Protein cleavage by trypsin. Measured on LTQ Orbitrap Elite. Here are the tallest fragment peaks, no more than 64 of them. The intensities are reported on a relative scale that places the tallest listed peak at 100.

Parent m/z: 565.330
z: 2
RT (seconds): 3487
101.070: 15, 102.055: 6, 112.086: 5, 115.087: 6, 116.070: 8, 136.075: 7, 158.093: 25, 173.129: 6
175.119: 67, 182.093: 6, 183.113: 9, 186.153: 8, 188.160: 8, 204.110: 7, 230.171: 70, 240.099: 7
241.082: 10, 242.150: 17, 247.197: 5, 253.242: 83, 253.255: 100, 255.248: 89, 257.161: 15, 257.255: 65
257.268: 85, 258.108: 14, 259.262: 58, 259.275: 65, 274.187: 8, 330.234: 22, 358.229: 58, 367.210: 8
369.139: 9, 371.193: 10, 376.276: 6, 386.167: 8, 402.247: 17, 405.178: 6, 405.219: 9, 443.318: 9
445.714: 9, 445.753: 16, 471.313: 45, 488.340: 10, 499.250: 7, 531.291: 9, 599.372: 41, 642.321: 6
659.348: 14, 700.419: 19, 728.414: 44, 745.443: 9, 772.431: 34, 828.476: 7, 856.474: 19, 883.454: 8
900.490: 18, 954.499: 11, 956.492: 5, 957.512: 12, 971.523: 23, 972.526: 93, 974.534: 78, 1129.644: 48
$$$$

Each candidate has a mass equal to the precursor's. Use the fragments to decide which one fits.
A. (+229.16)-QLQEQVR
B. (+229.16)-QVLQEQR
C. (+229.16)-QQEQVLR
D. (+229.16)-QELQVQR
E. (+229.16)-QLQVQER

Best fit: A

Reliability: 0.99
Annotation:
101.070,Q immonium
102.055,E immonium
112.086,R-NH3 immonium
158.093,y1-NH3
175.119,y1
230.171,cleaved tag
257.161,y2-NH3
274.187,y2
330.234,a1
358.229,b1
371.193,int LQE
386.167,int QEQ
402.247,y3
443.318,a2
471.313,b2
499.250,int LQEQ
531.291,y4
599.372,b3
642.321,y5-NH3
659.348,y5
700.419,a4
728.414,b4
772.431,y6
828.476,a5
856.474,b5